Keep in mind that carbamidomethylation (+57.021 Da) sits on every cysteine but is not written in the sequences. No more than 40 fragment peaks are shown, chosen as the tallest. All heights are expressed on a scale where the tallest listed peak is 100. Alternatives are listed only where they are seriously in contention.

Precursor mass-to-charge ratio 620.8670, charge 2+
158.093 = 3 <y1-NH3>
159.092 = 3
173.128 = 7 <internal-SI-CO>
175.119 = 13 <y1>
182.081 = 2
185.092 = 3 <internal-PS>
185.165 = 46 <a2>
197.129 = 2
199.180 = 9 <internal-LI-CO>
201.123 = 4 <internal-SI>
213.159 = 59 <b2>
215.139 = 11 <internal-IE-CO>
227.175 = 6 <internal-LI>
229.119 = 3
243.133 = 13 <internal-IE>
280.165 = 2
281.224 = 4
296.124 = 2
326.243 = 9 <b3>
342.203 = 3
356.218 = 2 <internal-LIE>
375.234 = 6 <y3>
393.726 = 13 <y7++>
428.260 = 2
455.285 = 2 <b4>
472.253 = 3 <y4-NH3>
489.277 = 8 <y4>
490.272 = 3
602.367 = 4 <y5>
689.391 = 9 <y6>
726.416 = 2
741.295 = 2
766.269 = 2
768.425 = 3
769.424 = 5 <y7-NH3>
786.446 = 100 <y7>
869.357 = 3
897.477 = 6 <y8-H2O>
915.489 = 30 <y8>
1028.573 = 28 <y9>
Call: VLIEPSINSLR 99%
Mods: none
Calculated monoisotopic mass: 1239.7187 Da
Error: +0.6 ppm
Matched intensity: 91%
Backbone bonds with an ion: 8 of 10
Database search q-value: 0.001

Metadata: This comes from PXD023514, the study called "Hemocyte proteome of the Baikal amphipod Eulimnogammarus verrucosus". Descriptive proteome of circulating hemocytes from the Lake Baikal endemic amphipod Eulimnogammarus verrucosus, to catalogue hemocyte proteins including immune-related ones. Two protein extracts were prepared, one with and one without SDS to improve membrane protein recovery, each measured in three technical replicates. Experimental condition: organism: Eulimnogammarus verrucosus; material: hemocytes. Digest: trypsin. Tandem mass spectra were obtained on Q Exactive.